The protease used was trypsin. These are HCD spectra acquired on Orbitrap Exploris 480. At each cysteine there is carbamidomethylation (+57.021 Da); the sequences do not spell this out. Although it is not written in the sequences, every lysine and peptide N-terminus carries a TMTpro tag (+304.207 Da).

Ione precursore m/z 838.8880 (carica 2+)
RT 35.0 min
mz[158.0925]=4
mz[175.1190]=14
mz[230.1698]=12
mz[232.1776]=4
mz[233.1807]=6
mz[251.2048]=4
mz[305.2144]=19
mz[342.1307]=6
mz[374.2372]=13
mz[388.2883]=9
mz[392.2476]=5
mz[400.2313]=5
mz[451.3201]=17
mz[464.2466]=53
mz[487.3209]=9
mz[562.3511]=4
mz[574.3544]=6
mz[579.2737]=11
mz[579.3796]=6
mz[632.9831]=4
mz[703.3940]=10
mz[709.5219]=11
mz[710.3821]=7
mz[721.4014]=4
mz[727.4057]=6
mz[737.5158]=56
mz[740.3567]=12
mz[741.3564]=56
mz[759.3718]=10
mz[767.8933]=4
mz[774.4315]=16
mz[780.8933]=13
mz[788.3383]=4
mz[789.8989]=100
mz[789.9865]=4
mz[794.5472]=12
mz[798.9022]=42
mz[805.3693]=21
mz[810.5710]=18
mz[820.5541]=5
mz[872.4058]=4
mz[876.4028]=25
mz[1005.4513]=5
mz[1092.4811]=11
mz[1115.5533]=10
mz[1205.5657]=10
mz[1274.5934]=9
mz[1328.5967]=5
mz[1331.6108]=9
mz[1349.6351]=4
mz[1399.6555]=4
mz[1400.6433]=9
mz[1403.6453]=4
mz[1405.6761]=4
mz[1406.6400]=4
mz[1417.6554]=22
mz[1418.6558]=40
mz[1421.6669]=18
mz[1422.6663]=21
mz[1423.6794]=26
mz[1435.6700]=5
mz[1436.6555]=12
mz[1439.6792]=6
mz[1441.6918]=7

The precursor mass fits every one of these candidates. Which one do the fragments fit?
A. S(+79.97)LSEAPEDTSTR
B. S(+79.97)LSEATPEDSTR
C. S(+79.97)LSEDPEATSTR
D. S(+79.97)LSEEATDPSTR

A, i.e. S(+79.97)LSEAPEDTSTR.

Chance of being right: 0.98
Ions assigned:
| m/z | ion |
|---|---|
| 158.0925 | y1-NH3 |
| 175.1190 | y1 |
| 305.2144 | intact tag |
| 342.1307 | int PED |
| 464.2466 | y4 |
| 487.3209 | b2-H3PO4 |
| 574.3544 | b3-H3PO4 |
| 579.2737 | y5 |
| 703.3940 | b4-H3PO4 |
| 774.4315 | b5-H3PO4 |
| 788.3383 | y7-NH3 |
| 789.8989 | precursor-H3PO4++ |
| 805.3693 | y7 |
| 872.4058 | b5 |
| 876.4028 | y8 |
| 1005.4513 | y9 |
| 1092.4811 | y10 |
| 1115.5533 | b8-H3PO4 |
| 1205.5657 | y11 |